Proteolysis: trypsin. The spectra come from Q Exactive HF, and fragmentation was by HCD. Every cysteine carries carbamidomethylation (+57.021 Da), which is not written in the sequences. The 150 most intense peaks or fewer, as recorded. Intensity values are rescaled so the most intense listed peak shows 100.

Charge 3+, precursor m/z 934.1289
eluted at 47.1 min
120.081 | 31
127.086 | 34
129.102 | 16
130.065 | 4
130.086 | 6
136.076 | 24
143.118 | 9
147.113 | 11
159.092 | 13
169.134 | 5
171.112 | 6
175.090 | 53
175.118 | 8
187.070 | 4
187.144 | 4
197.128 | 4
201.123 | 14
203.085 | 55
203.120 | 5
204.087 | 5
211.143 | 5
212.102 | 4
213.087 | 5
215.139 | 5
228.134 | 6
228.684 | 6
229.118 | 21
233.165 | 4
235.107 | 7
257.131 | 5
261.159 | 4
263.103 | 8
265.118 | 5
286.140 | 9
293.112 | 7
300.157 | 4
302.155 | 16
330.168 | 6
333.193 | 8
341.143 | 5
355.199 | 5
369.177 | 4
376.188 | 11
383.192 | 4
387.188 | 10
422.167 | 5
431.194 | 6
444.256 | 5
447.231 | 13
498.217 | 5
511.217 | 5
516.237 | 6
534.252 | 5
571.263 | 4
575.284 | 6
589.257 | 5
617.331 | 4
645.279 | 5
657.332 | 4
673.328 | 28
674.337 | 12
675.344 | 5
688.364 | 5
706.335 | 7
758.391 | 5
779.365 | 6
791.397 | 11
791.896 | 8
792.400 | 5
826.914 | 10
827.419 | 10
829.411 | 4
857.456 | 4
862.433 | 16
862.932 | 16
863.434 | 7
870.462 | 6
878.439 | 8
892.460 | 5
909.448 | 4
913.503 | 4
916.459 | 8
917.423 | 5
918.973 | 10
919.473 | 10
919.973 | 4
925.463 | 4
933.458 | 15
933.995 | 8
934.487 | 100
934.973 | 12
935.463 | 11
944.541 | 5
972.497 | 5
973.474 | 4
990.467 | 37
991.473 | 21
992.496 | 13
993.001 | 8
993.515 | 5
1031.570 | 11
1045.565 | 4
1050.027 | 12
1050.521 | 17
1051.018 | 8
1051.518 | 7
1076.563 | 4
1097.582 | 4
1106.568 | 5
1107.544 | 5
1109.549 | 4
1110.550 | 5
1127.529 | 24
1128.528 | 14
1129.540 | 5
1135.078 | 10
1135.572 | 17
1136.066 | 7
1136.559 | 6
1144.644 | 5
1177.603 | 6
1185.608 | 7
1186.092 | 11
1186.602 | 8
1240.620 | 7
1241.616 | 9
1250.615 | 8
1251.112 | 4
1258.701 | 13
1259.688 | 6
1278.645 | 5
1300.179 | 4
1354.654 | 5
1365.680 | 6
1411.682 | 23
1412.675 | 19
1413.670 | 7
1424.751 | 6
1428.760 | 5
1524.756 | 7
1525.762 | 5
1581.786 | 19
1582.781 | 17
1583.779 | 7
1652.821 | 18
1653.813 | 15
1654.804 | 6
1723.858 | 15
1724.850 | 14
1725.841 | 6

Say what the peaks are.
203.085  b2
175.090  a2
990.467  y8
120.081  imm F
673.328  y5
1127.529  y9
136.076  imm Y
1411.682  y12
991.473  y8 isotope
229.118  VE internal
1581.786  y14
1412.675  y12 isotope
1652.821  y15
1050.521  y19 2+ isotope
1135.572  y21 2+ isotope
1582.781  y14 isotope
302.155  b3
862.433  y16 2+
862.932  y16 2+ isotope
129.102  y1-H2O
1653.813  y15 isotope
1723.858  y16
1128.528  y9 isotope
1724.850  y16 isotope
201.123  VE-CO internal
159.092  imm W
992.496  y18 2+
447.231  y3
674.337  y5 isotope
1050.027  y19 2+
376.188  IDF internal
791.397  y14 2+
147.113  y1
827.419  y15 2+ isotope
919.473  y17 2+ isotope
387.188  VETG internal
826.914  y15 2+
1135.078  y21 2+
918.973  y17 2+
143.118  GI-CO internal
286.140  GID internal
1241.616  y23-NH3 2+
1051.018  y19 2+ 2nd isotope
791.896  y14 2+ isotope
263.103  DF internal
993.001  y18 2+ isotope
333.193  y2
1185.608  y22 2+
1413.670  y12 2nd isotope
1051.518  y19 2+ 3rd isotope
863.434  y16 2+ 2nd isotope
235.107  DF-CO internal
1583.779  y14 2nd isotope
1240.620  y10
706.335  y12 2+
1136.066  y21 2+ 2nd isotope
1524.756  y13
431.194  b4
1654.804  y15 2nd isotope
130.086  y1-NH3
330.168  VET internal
1136.559  y21 2+ 3rd isotope
1725.841  y16 2nd isotope
171.112  GI internal
228.134  NI internal
341.143  PEN internal
204.087  b2 isotope
1106.568  y20 2+
1354.654  y11
589.257  b6
1525.762  y13 isotope
792.400  y14 2+ 2nd isotope
1129.540  y9 2nd isotope
675.344  y5 2nd isotope
919.973  y17 2+ 2nd isotope
261.159  FL internal
233.165  FL-CO internal
925.463  b19-H2O 2+
571.263  b6-H2O

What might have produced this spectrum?
#1 AMVETGIDFLAAGIGNIHGPYPENWK | 99%

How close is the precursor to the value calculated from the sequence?
Calculated m/z 934.1303 implies an error of -1.5 ppm.

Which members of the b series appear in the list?
b2, b3, b4 and b6.